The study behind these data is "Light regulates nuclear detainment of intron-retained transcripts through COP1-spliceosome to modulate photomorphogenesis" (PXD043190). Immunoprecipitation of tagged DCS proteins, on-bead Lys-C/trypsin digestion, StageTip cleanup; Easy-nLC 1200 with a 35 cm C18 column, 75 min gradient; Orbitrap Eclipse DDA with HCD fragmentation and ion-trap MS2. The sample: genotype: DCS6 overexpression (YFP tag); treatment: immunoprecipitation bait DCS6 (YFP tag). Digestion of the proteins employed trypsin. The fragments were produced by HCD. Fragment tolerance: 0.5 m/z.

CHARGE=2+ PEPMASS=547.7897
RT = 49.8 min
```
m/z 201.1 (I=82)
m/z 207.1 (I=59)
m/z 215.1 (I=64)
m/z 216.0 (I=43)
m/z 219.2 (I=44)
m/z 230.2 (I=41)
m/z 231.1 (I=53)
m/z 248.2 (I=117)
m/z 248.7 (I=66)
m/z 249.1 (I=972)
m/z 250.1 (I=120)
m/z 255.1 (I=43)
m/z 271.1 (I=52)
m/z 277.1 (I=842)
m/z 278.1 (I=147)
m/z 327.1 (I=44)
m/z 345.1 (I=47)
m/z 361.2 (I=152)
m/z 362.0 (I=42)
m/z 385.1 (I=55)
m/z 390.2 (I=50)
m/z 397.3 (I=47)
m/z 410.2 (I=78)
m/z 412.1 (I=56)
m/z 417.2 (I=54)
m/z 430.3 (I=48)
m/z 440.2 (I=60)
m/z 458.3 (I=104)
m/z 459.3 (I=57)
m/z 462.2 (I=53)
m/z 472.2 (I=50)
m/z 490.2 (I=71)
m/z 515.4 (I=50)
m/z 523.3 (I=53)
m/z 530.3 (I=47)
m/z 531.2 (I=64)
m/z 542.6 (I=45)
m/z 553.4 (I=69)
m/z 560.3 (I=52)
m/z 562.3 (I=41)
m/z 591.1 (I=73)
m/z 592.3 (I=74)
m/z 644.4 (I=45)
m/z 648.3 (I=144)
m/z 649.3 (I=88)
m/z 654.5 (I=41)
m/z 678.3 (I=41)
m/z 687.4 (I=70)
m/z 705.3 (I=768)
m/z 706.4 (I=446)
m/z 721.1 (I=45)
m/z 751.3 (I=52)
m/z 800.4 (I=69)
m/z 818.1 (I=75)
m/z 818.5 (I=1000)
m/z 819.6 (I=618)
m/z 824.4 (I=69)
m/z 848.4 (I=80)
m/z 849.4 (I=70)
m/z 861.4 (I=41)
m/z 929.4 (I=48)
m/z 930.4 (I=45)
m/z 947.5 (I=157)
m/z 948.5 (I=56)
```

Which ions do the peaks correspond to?
230.2 [y2-H2O]; 231.1 [y2-NH3]; 248.2 [y2]; 249.1 [a2]; 277.1 [b2]; 361.2 [y3]; 390.2 [b3]; 490.2 [y4]; 648.3 [y6]; 687.4 [y7-H2O]; 705.3 [y7]; 706.4 [y7 isotope]; 800.4 [y8-H2O]; 818.5 [y8]; 819.6 [y8 isotope]; 929.4 [y9-H2O]; 947.5 [y9]; 948.5 [b9]

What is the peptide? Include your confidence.
FELGGTELTK
Conf.: very strong, 99%

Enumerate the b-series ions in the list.
b2, b3 and b9.

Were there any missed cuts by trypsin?
No missed sites.